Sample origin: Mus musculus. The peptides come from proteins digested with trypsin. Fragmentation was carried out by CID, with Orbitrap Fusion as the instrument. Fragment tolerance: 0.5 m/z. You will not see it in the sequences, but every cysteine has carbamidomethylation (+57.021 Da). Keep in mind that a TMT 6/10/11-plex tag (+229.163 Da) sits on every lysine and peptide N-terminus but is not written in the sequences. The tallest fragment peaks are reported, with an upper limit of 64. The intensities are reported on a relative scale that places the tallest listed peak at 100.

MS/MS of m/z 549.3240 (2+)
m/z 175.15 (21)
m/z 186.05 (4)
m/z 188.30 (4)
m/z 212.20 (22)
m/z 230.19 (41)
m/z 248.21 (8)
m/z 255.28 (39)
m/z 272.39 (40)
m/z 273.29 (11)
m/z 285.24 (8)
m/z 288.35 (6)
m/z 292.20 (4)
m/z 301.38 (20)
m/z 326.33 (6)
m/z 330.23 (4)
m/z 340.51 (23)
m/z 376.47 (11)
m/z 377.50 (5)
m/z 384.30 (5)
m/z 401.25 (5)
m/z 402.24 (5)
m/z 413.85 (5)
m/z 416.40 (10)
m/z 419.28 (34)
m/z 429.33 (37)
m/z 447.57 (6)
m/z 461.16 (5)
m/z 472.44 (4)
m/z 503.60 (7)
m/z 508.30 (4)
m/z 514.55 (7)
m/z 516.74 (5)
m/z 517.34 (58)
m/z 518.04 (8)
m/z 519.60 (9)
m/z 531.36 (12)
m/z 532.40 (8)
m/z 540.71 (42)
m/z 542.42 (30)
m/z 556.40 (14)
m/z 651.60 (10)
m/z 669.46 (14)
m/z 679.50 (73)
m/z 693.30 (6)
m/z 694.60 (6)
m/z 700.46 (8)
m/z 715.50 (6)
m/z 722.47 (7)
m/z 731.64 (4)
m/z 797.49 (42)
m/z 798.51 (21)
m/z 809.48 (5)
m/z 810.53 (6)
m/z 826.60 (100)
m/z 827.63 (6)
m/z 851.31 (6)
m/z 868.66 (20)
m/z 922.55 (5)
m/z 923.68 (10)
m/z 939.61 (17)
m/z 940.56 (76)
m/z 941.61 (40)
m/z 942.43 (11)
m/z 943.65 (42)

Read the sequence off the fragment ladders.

The precursor ion at m/z 549.3240 carries charge 2+, so its neutral mass is 1096.633 Da.

y series read C-terminus first; origin at water plus a proton (19.018):
y1 175.15: +156.13 = R
y2 272.39: +97.24 = P
y3 419.28: +146.89 = F
y4 556.40: +137.12 = H
y5 669.46: +113.06 = L/I
y6 797.49: +128.03 = Q
From the last y ion to the whole peptide (MH+): 300.15 = A with the terminal +229.16

b-ion ladder, read starting at the N-terminus, from a single proton (1.007):
b1 301.38: +300.37 = A with the terminal +229.16
b2 429.33: +127.95 = Q
b3 542.42: +113.09 = L/I
b4 679.50: +137.08 = H
b5 826.60: +147.10 = F
b6 923.68: +97.08 = P
From the end of the b ladder to the whole peptide (MH+, less water): 155.95 = R

Peptide match AQIHFPR; calc. mass 1096.634 Da. Telling L from I takes more than these masses.

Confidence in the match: 99%
Fragment matches:
175.15,y1+
272.39,y2+
301.38,b1+
340.51,b4++
419.28,y3+
429.33,b2+
514.55,a3+
540.71,precursor-H2O++
542.42,b3+
556.40,y4+
669.46,y5+
679.50,b4+
797.49,y6+
798.51,y6+ iso1
809.48,b5-NH3+
826.60,b5+
827.63,b5+ iso1
923.68,b6+